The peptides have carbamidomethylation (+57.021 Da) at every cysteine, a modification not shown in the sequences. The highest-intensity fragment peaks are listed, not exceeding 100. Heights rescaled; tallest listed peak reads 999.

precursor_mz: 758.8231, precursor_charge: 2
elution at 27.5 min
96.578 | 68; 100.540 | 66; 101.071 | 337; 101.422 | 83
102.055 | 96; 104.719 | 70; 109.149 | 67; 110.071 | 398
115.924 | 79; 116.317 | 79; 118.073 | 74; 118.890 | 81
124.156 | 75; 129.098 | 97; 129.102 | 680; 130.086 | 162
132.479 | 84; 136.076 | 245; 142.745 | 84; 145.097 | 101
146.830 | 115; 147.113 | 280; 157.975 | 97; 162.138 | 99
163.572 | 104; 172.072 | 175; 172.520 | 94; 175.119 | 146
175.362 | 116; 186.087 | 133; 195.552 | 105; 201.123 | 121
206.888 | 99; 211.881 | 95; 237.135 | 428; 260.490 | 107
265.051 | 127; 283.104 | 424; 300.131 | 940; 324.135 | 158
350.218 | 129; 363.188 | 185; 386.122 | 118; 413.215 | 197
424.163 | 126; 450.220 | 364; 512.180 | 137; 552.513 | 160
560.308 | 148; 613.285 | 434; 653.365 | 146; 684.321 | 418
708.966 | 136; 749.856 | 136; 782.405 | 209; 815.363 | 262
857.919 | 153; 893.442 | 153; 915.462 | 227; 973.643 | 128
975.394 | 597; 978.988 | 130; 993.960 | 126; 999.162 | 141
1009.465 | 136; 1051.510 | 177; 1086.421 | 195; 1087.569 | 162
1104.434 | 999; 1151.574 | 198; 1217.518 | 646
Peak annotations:
- Q immonium, 101.07
- E immonium, 102.06
- y(1)-18, 129.10
- y(1)-17, 130.09
- Y immonium, 136.08
- y(1), 147.11
- b(2), 172.07
- internal GQ, 186.09
- b(3)-17, 283.10
- b(3), 300.13
- y(3), 363.19
- b(4), 413.22
- y(4), 450.22
- y(5), 613.29
- y(6), 684.32
- y(7), 815.36
- y(8), 975.39
- y(9)-18, 1086.42
- y(9), 1104.43
- y(10), 1217.52
Possible identities:
1) NGQIECMAYSTDK - near certain
Calculated monoisotopic mass: 1515.6334 Da; Backbone bonds with an ion: 10 of 12; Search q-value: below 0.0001; Precursor neutral mass: 1515.632 Da

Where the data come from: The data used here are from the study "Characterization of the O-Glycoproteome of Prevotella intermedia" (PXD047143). Species: Prevotella intermedia ATCC 25611 = DSM 20706. Sample details: strain: ATCC 25611. Digested with trypsin. Acquisition was done on Orbitrap Fusion Lumos.